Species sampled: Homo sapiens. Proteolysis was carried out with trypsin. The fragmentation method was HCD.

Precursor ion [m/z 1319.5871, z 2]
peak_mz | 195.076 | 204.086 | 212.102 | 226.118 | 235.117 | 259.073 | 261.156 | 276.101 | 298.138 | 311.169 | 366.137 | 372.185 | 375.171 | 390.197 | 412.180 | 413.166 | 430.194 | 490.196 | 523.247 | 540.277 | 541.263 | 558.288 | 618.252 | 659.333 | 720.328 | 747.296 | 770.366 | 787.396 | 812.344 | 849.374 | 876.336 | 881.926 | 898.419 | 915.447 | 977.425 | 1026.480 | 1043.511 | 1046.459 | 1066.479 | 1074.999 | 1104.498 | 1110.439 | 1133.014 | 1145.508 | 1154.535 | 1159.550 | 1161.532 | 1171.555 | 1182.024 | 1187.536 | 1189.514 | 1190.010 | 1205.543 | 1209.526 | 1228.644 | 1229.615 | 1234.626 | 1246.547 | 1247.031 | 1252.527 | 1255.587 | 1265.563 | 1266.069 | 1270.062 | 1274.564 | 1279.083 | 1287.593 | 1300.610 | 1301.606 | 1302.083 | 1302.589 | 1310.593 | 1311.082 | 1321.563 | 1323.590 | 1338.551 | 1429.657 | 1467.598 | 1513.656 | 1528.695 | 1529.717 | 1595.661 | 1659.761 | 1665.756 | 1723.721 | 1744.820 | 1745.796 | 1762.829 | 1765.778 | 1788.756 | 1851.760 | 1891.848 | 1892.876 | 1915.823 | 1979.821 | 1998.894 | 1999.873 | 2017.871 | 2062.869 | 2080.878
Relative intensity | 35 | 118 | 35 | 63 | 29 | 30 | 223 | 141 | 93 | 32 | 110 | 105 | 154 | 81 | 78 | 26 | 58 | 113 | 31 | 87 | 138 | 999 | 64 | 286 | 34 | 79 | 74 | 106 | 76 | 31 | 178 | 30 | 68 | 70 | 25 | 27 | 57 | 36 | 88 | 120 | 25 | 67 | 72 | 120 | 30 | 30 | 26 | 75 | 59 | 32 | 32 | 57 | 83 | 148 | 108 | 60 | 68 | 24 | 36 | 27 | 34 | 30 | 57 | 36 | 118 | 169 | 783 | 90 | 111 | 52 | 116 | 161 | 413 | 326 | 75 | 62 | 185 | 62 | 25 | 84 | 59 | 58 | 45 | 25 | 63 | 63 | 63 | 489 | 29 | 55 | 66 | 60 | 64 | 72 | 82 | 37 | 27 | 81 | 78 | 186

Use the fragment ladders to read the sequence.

The precursor ion at m/z 1319.5871 carries charge 2+, so its neutral mass is 2637.160 Da.

y-ion ladder, read starting at the C-terminus, from H2O plus a proton (19.018):
y2 261.156: +242.138 = a gap that fits E + L/I, or K + N (order open)
y3 390.197: +129.041 = E
y5 558.288: +168.091 = a gap that fits A + P (order open)
y6 659.333: +101.045 = T
y7 787.396: +128.063 = Q
y8 915.447: +128.051 = Q
y9 1043.511: +128.064 = Q
y10 1171.555: +128.044 = Q
y11 1300.610: +129.055 = E
y12 1429.657: +129.047 = E
y? 1762.829: +333.172 = a gap (residues unknown)
What remains between the final y ion and the whole peptide (MH+)? 875.34 = a gap (residues unknown)

b-ion ladder, read starting at the N-terminus, from a single proton (1.007):
b2 276.101: +275.094 = a gap that fits M(+15.99) + Q (order open)
b3 375.171: +99.070 = V
b4 490.196: +115.025 = D
b5 618.252: +128.056 = Q
b6 747.296: +129.044 = E
b7 876.336: +129.040 = E
b9 1110.439: +234.103 = a gap that fits A + Y, or F + S, or H + P (order open)
b10 1209.526: +99.087 = V
b11 1338.551: +129.025 = E
b12 1467.598: +129.047 = E
b13 1595.661: +128.063 = Q
b14 1723.721: +128.060 = Q
b15 1851.760: +128.039 = Q
b16 1979.821: +128.061 = Q
b17 2080.878: +101.057 = T

So far the sequence reads [275.094]VDQEE[234.103]VEEQQQQT[168.091]E[242.138], with masses in place of the unread parts.

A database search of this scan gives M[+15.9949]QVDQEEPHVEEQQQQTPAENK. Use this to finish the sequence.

M[+15.9949]Q accounts for the 275.094 gap (calc. 275.094).
PH accounts for the 234.103 gap (calc. 234.112).
PA accounts for the 168.091 gap (calc. 168.090).
NK accounts for the 242.138 gap (calc. 242.138).
Its calculated mass is 2637.161 Da, and the precursor gives 2637.160.

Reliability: 99%
What each peak is:
y2 261.156
y3 390.197
y5 558.288
y6 659.333
y7 787.396
y8 915.447
y9 1043.511
y10 1171.555
y11 1300.610
y12 1429.657
y13 1528.695
y14 1665.756
y15 1762.829
y15(2+) 881.926
y16 1891.848
y18(2+) 1074.999
y20(2+) 1182.024
b2 276.101
b3 375.171
b4 490.196
b5 618.252
b6 747.296
b7 876.336
b9 1110.439
b10 1209.526
b11 1338.551
b12 1467.598
b13 1595.661
b14 1723.721
b15 1851.760
b16 1979.821
b17 2080.878
b20(2+) 1189.514
b21(2+) 1246.547
y3-H2O 372.185
y5-H2O 540.277
y5-NH3 541.263
y7-NH3 770.366
y8-NH3 898.419
y9-NH3 1026.480
y10-NH3 1154.535
y15-H2O 1744.820
y15-NH3 1745.796
y18-NH3(2+) 1066.479
b2-CH4SO 212.102
b2-NH3 259.073
b3-CH4SO 311.169
b7-CH4SO 812.344
b11-CH4SO 1274.564
b17-H2O 2062.869
prec-CH4SO(2+) 1287.593
prec-H2O(2+) 1310.593
prec-NH3(2+) 1311.082
PH internal 235.117
PAE internal 298.138
PAEN internal 412.180
PHVEEQ internal 720.328
b20(2+) M+1 1190.010
y11 M+1 1301.606